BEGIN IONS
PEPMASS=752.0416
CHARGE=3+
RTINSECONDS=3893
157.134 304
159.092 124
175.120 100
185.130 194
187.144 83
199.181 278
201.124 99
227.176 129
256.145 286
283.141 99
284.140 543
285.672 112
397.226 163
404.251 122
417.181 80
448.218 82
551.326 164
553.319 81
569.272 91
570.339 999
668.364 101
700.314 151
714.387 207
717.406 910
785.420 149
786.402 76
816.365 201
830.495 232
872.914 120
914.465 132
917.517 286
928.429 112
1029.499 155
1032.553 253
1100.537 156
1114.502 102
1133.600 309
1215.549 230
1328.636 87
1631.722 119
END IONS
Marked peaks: 199.18 a2, 1215.55 y10, 714.39 y5, 816.37 y14^2+, 551.33 y4, 397.23 LPW internal, 1100.54 y9, 1029.50 y8, 700.31 PWLDGM internal, 785.42 y6, 914.47 y7, 227.18 b2, 159.09 imm(W), 404.25 y3, 872.91 y15^2+, 1631.72 y14, 569.27 PWLDG internal, 1328.64 y11, 417.18 LDGM internal
Proposed peptide: LLPWLDGMLDADEAYFKEK - high, 99%
PTMs: none; Error: +0.1 ppm; Share of listed intensity explained: 35%; Residues whose order the peaks leave open: P3-W4, D6-M8, K17-K19
Looks chimeric with: AIEGPLSIAAAQTDSIFPANLR/3 at m/z 752.41, with 175.12 y1, 185.13 b2, 570.34 y5, 668.36 b7, 717.41 y6, 830.50 y7, 917.52 y8, 1032.55 y9, 1133.60 y10

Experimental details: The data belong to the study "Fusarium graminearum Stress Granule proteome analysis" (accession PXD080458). Sample organism: Fusarium graminearum. Sample details: extract: stress granule-enriched fraction. Proteolysis: trypsin. Instrument of acquisition: Q Exactive.